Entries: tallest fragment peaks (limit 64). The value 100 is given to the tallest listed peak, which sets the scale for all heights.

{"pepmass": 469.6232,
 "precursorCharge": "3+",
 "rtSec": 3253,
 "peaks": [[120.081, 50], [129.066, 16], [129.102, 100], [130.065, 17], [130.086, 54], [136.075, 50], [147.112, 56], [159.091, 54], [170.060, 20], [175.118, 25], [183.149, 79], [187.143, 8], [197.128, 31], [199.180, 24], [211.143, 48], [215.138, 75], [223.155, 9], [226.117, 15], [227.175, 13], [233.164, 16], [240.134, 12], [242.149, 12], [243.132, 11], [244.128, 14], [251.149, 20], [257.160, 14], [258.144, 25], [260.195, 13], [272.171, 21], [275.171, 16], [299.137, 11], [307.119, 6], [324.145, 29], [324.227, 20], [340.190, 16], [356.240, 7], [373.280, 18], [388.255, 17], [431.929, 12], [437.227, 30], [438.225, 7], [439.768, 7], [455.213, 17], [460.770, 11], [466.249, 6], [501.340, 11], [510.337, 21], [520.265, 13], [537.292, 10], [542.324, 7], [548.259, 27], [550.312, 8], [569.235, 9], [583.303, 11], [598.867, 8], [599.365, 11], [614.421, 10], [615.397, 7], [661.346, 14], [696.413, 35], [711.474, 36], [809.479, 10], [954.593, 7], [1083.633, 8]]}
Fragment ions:
y1: 147.112
y2: 275.171
y3: 388.255
y4: 501.340
y5: 614.421
y6: 711.474
y6(2+): 356.240
y8: 954.593
y9: 1083.633
y9(2+): 542.324
y10(2+): 598.867
y11(3+): 431.929
b2: 211.143
b3: 324.227
y1-18: 129.102
y1-17: 130.086
y2-18: 257.160
y2-17: 258.144
b6-17(2+): 340.190
a2: 183.149
internal PLED: 455.213
internal PLEDK: 583.303
y10(2+) M+1: 599.365
Best match: LPLEDKPLLLQK
Confidence: very high, 99%
Modified residues: none
Formula: C66H115N15O18
Precursor mass error: -4.7 ppm
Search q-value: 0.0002
From protein: N-acetyltransferase ESCO2 (Esco2, Q8CIB9)
Organism: Mus musculus
Observed mass: 1405.848 Da
Residues the ladder does not order: D5-K6

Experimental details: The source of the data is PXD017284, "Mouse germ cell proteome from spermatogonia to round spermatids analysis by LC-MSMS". Sample organism: Mus musculus. Sample conditions: material: male germ cells; fraction: fraction 4. Digested with trypsin. Run on Q Exactive HF, fragmented with HCD.